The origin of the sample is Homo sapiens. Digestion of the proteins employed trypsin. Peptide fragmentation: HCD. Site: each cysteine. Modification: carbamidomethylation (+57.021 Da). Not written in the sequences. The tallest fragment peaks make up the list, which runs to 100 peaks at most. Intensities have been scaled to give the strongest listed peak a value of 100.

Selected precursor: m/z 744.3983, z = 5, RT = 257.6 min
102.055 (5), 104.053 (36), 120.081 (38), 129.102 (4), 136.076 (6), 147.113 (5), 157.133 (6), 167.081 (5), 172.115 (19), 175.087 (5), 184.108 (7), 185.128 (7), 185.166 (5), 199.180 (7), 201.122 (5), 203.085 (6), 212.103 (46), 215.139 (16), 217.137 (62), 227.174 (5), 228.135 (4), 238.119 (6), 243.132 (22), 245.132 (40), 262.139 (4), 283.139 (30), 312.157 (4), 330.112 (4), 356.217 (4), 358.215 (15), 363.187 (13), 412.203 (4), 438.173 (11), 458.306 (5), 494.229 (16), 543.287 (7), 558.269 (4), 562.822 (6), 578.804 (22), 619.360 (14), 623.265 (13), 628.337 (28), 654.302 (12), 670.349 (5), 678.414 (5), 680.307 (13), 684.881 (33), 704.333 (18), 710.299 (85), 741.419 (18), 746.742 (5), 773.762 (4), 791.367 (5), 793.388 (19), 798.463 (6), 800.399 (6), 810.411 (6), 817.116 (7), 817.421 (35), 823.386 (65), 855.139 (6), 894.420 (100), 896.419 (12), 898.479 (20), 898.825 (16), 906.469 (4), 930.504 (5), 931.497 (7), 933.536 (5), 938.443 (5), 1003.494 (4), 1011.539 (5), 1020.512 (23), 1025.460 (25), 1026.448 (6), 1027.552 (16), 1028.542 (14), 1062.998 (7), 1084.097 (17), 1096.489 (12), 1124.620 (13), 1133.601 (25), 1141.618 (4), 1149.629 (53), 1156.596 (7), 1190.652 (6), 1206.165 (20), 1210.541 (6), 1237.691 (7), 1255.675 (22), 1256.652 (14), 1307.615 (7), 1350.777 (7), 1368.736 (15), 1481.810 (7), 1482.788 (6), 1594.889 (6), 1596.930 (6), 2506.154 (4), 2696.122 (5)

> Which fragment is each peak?
ion	m/z
y_8	894.420
y_6	710.299
y_7	823.386
a_2	217.137
b_20++	1149.629
int(PN)	212.103
b_2	245.132
F immonium	120.081
M immonium	104.053
b_12++	684.881
int(PNA)	283.139
b_11++	628.337
y_9	1025.460
int(EL)	243.132
b_11	1255.675
b_10++	578.804
b_24+++	898.479
b_21++	1206.165
b_13++	741.419
y_4	494.229
int(EL-CO)	215.139
b_3	358.215
b_12	1368.736
y_3	363.187
y_5	623.265
y_16++	896.419
y_12++	654.302
y_10	1096.489
b_9++	543.287
b_13	1481.810
y_12	1307.615
int(AI)	185.128
int(PN-CO)	184.108
int(LL-CO)	199.180
b_10	1156.596
y_11	1210.541
int(AI-CO)	157.133
int(AM)	203.085
int(AM-CO)	175.087
int(LL)	227.174
int(IS)	201.122
y_1	147.113
E immonium	102.055
y_1-H2O	129.102
y_7++	412.203
y_2	262.139

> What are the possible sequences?
MLLVDELRDAVLLLFANKQDLPNAMAISEMTDK
Confidence: 90%

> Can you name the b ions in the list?
b2, b3, b9, b10, b11, b12, b13, b20, b21 and b24.